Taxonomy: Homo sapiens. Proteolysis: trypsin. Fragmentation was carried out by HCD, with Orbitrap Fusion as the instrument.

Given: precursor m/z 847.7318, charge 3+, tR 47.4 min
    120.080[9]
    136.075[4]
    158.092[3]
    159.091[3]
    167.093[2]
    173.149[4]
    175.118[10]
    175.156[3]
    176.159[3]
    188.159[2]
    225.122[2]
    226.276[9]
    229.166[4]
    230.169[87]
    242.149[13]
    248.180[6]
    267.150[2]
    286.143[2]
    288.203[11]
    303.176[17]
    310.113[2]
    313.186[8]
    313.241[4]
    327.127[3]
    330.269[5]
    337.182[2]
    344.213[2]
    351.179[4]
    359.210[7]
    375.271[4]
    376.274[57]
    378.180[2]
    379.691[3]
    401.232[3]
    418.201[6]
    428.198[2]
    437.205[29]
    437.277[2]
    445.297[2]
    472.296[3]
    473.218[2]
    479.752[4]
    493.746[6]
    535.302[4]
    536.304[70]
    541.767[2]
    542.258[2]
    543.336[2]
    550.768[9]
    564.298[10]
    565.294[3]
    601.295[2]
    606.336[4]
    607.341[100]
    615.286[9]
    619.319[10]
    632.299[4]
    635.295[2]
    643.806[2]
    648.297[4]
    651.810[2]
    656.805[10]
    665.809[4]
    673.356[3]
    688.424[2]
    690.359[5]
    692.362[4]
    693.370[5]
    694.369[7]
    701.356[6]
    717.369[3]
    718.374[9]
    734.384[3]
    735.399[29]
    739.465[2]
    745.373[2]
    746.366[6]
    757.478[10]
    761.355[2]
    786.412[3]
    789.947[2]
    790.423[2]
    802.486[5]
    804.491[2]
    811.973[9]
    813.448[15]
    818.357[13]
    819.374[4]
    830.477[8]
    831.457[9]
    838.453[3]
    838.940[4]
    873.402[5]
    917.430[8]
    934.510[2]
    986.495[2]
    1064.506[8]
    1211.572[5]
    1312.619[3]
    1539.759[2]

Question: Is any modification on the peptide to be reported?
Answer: Yes, record a TMT 6/10/11-plex tag on the N-terminus.

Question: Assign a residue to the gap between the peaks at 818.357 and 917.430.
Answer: The difference is 99.073, which corresponds to valine (V), residue mass 99.068.

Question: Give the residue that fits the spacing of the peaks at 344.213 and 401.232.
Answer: The match is glycine (G): gap 57.019, residue mass 57.021.

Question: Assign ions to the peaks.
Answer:
y1	175.118
y3	303.176
y4	418.201
y6	632.299
y7	761.355
y8	818.357
y9	917.430
y10	1064.506
y11	1211.572
y12	1312.619
y12(2+)	656.805
b1	344.213
b2	401.232
b3	564.298
b4	701.356
b4(2+)	351.179
b5(2+)	379.691
b6	873.402
b6(2+)	437.205
b7	986.495
b7(2+)	493.746
b8(2+)	550.768
b9(2+)	615.286
b10(2+)	665.809
y1-17	158.092
y12-17(2+)	648.297
b6-18(2+)	428.198
b8-18(2+)	541.767
b8-17(2+)	542.258
a3	536.304
a4	673.356
int. HGD	310.113
imm F	120.080
imm Y	136.075
intact tag	230.169

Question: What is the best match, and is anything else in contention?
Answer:
* [+229.1629]-NGYHGDLNETFFVGEVDDGAR: 99%